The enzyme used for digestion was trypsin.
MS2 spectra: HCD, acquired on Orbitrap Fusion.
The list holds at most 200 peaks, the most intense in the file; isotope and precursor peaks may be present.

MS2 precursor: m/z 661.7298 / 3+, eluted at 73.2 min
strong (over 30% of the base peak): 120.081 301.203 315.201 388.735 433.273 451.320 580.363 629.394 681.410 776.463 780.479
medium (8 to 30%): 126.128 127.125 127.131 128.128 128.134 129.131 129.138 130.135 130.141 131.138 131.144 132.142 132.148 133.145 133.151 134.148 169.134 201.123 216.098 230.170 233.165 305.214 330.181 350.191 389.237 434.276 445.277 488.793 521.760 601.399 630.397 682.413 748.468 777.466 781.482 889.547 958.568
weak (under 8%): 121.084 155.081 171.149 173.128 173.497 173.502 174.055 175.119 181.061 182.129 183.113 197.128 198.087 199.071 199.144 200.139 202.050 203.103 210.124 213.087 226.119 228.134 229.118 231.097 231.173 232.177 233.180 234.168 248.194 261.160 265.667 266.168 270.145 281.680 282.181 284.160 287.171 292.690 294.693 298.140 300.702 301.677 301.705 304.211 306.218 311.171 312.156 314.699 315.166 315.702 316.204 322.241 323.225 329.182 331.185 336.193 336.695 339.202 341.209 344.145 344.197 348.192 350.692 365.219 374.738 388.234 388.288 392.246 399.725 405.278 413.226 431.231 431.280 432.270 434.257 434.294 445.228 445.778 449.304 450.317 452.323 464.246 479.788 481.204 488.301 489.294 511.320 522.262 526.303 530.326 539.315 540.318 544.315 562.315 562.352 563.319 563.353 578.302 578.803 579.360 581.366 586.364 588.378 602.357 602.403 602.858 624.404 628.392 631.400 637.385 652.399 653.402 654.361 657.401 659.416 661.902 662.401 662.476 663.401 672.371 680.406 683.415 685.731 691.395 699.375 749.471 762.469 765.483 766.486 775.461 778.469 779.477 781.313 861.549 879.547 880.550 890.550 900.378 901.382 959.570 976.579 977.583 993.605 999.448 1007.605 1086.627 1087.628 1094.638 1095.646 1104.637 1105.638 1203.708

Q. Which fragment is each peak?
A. 451.320 (y1); 580.363 (y2); 681.410 (y3); 341.209 (y3^2); 780.479 (y4); 879.547 (y5); 1007.605 (y6); 1094.638 (y7); 433.273 (b1); 530.326 (b2); 629.394 (b3); 776.463 (b4); 889.547 (b5); 976.579 (b6); 1104.637 (b7); 1203.708 (b8); 434.294 (y1-NH3); 562.352 (y2-H2O); 281.680 (y2-H2O^2); 663.401 (y3-H2O); 762.469 (y4-H2O); 539.315 (y7-NH3^2); 958.568 (b6-H2O); 1086.627 (b7-H2O); 405.278 (a1); 601.399 (a3); 748.468 (a4); 861.549 (a5); 169.134 (int. PV-CO); 171.149 (int. VV-CO); 173.128 (int. IS-CO); 183.113 (int. IS-H2O); 197.128 (int. PV); 198.087 (int. SQ-H2O); 199.144 (int. VV); 200.139 (int. QV-CO); 201.123 (int. IS); 203.103 (int. TE-CO); 213.087 (int. TE-H2O); 216.098 (int. SQ); 228.134 (int. QV); 231.097 (int. TE); 233.165 (int. FI-CO); 261.160 (int. FI); 311.171 (int. ISQ-H2O); 315.166 (int. SQV); 329.182 (int. ISQ); 330.181 (int. FIS-H2O); 344.197 (int. PVF); 348.192 (int. FIS); 544.315 (int. PVFIS); 672.371 (int. PVFISQ); 120.081 (imm(F)); 305.214 (whole tag); 126.128 (reporter ion); 127.125 (reporter ion); 127.131 (reporter ion); 128.128 (reporter ion); 128.134 (reporter ion); 129.131 (reporter ion); 129.138 (reporter ion); 130.135 (reporter ion); 130.141 (reporter ion); 131.138 (reporter ion); 131.144 (reporter ion); 132.142 (reporter ion); 132.148 (reporter ion); 133.145 (reporter ion); 133.151 (reporter ion); 134.148 (reporter ion); 121.084 (imm(F) 13C); 234.168 (int. FI-CO 13C); 282.181 (y2-H2O^2 13C); 306.218 (whole tag 13C); 331.185 (int. FIS-H2O 13C); 434.276 (b1 13C); 452.323 (y1 13C); 563.353 (y2-H2O 13C); 581.366 (y2 13C); 602.403 (a3 13C); 630.397 (b3 13C); 631.400 (b3 13C2); 682.413 (y3 13C); 683.415 (y3 13C2); 749.471 (a4 13C); 777.466 (b4 13C); 778.469 (b4 13C2); 779.477 (b4 13C3); 781.482 (y4 13C); 880.550 (y5 13C); 890.550 (b5 13C); 959.570 (b6-H2O 13C); 977.583 (b6 13C); 1087.628 (b7-H2O 13C); 1095.646 (y7 13C); 1105.638 (b7 13C)

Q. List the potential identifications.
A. (tmtpro)-QPVFISQVVTEK(tmtpro)
Conf.: secure, 99%

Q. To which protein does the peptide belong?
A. Protein transport protein Sec31A (Sec31a, Q9Z2Q1), residues 424 to 435.

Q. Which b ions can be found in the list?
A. b1, b2, b3, b4, b5, b6, b7 and b8.

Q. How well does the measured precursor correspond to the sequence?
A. The theoretical m/z is 661.7305, which gives an error of -1.1 ppm.